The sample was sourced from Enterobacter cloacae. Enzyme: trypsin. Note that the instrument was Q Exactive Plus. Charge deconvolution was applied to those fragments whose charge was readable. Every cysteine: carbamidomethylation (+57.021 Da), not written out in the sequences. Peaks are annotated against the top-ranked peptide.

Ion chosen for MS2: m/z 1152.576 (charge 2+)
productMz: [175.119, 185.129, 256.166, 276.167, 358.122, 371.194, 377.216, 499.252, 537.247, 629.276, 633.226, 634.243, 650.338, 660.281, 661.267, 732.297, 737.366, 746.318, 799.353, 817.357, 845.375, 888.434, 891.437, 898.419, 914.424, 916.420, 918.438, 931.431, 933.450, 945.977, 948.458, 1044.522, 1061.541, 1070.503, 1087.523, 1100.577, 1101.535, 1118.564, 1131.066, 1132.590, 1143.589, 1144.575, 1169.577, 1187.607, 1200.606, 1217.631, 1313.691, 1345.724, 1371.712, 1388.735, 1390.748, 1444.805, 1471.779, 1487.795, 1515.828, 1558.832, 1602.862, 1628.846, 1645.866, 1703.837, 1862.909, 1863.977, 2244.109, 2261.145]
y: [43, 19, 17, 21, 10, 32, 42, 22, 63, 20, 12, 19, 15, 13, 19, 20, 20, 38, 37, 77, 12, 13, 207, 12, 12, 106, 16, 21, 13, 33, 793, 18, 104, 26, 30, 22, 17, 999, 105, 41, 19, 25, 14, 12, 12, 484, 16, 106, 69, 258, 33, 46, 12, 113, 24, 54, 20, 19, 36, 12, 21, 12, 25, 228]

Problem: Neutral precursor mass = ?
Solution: In daltons, 2303.137, from (m/z − 1.00728) × 2.

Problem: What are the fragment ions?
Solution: 175.119 = y1, 185.129 = b2, 256.166 = b3, 276.167 = y2, 371.194 = b4, 377.216 = y3, 499.252 = b6, 537.247 = y4, 650.338 = y5, 737.366 = y6, 746.318 = b8, 817.357 = b9, 891.437 = y8, 898.419 = b10-H2O, 916.420 = b10, 931.431 = y9-NH3, 948.458 = y9, 1044.522 = y10-NH3, 1061.541 = y10, 1070.503 = b11-NH3, 1087.523 = b11, 1101.535 = y11-NH3, 1118.564 = y11, 1169.577 = b12-NH3, 1200.606 = y12-NH3, 1217.631 = y12, 1371.712 = y13-NH3, 1388.735 = y13, 1487.795 = y14, 1558.832 = y15, 1628.846 = y16-NH3, 1645.866 = y16, 1862.909 = y18

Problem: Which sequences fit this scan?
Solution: ALADAGCSAVK(+43.01)VGIGPGSICTTR (good)

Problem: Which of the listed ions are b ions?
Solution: b2, b3, b4, b6, b8, b9, b10 and b11.

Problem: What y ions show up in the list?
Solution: y1, y2, y3, y4, y5, y6, y8, y9, y10, y11, y12, y13, y14, y15, y16 and y18.

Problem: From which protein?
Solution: Inosine-5'-monophosphate dehydrogenase (guaB, A0A330EP11), residues 286 to 308.